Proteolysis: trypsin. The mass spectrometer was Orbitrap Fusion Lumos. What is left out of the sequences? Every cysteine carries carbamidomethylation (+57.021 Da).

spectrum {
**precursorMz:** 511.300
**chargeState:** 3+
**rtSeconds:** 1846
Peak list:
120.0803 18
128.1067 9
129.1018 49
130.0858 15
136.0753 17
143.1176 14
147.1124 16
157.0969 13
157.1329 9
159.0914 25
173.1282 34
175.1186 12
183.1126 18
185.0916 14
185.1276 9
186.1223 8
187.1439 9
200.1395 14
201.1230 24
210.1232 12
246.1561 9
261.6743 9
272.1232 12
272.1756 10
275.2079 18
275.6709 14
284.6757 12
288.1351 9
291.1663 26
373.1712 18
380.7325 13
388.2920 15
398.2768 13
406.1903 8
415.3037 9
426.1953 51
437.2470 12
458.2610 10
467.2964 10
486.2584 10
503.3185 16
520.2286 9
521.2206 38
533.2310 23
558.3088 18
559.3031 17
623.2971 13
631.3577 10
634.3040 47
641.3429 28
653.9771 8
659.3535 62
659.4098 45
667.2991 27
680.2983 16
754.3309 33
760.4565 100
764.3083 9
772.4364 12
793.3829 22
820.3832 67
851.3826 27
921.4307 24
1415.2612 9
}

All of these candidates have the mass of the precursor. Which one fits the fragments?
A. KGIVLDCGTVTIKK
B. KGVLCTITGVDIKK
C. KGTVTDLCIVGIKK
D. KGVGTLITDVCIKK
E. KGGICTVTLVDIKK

B, KGVLCTITGVDIKK.

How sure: 0.99
Fragment matches: y1 at 147.1124; y2 at 275.2079; y3 at 388.2920; y4 at 503.3185; y6 at 659.4098; y7 at 760.4565; y7 2+ at 380.7325; b2 at 186.1223; b4 at 398.2768; b5 at 558.3088; b6 at 659.3535; b7 at 772.4364; b8 2+ at 437.2470; y1-H2O at 129.1018; y1-NH3 at 130.0858; y10-NH3 2+ at 559.3031; b6-H2O at 641.3429; a6 at 631.3577; internal GVD at 272.1232; internal TGVD at 373.1712
Probably co-isolated: VTWIDDSGK [z=2] - b2 at 201.1230; y3 at 291.1663; y4 at 406.1903; y5 at 521.2206; y6 at 634.3040; y7 at 820.3832; y8 at 921.4307